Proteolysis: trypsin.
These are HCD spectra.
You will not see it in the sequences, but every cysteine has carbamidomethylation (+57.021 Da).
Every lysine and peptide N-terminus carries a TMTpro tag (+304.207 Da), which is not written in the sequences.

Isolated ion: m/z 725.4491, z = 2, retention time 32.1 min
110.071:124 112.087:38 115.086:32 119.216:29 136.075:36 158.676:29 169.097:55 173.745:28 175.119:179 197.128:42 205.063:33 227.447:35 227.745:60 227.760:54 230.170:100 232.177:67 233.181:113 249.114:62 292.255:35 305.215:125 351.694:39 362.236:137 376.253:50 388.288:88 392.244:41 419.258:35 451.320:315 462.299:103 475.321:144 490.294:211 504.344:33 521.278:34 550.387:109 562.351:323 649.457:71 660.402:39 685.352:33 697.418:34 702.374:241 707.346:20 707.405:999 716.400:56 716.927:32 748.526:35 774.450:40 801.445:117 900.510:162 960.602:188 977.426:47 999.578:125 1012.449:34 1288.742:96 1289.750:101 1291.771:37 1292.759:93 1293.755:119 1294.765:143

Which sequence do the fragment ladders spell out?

The precursor ion (m/z 725.4491, charge 2+) has a neutral mass of 1448.884 Da.

Starting from water plus a proton (19.018), the y series reads from the C-terminus:
y1 451.320: +432.302 = K(+304.21)
y2 550.387: +99.067 = V
y3 649.457: +99.070 = V
y4 748.526: +99.069 = V
y6 960.602: +212.076 = a gap that may be D + P (this step gives no order)
From: last y ion; to: whole peptide (MH+); difference: 489.29 = a gap that may be A + N, or G + Q, after taking off the terminal +304.21 (this step gives no order)

The b ions, taken from the N-terminus, build up from a proton (1.007):
b1 362.236: +361.229 = G with the terminal +304.21
b2 490.294: +128.058 = Q
b4 702.374: +212.080 = a gap that may be D + P (this step gives no order)
b5 801.445: +99.071 = V
b6 900.510: +99.065 = V
b7 999.578: +99.068 = V
Last b ion to MH+ minus water: 432.30 = K(+304.21)

What the steps support is GQ[gap 212.080]VVVK; they leave the rest open.

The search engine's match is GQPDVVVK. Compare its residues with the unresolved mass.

- PD: calculated 212.080, observed 212.080
Whole peptide: calculated 1448.885 Da, measured 1448.884.

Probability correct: 99%
Peak annotations:
451.320: y1
702.374: b4
490.294: b2
960.602: y6
900.510: b6
362.236: b1
999.578: b7
305.215: tag ion
801.445: b5
550.387: y2
462.299: a2
649.457: y3
748.526: y4
685.352: b4-NH3